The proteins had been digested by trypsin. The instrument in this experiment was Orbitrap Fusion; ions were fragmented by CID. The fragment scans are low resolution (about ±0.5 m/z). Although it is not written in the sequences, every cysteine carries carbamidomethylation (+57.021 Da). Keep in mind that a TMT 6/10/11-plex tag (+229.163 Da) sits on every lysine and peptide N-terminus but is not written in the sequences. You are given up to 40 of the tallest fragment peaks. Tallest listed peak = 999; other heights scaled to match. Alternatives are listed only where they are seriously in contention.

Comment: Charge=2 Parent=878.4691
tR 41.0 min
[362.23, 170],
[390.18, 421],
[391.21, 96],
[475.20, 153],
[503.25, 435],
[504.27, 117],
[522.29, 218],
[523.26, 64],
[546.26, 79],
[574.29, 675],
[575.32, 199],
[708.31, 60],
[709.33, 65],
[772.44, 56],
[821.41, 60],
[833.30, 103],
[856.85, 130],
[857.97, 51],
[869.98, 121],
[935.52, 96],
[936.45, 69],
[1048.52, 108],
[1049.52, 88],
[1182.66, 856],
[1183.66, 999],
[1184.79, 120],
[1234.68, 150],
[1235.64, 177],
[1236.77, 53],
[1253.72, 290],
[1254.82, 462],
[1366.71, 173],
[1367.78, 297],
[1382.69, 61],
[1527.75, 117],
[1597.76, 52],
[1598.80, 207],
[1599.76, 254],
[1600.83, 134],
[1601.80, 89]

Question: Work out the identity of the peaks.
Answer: 522.29 [y4], 708.31 [y6], 821.41 [y7], 1182.66 [y10], 1253.72 [y11], 1366.71 [y12], 390.18 [b1], 503.25 [b2], 574.29 [b3], 772.44 [b5], 935.52 [b6], 1048.52 [b7], 1234.68 [b9], 1235.64 [y11-H2O], 362.23 [a1], 475.20 [a2], 546.26 [a3], 391.21 [b1 M+1], 523.26 [y4 M+1], 575.32 [b3 M+1], 936.45 [b6 M+1], 1049.52 [b7 M+1], 1236.77 [y11-H2O M+1]

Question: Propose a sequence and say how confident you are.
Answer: CLAPTYLGEFSLR, 99%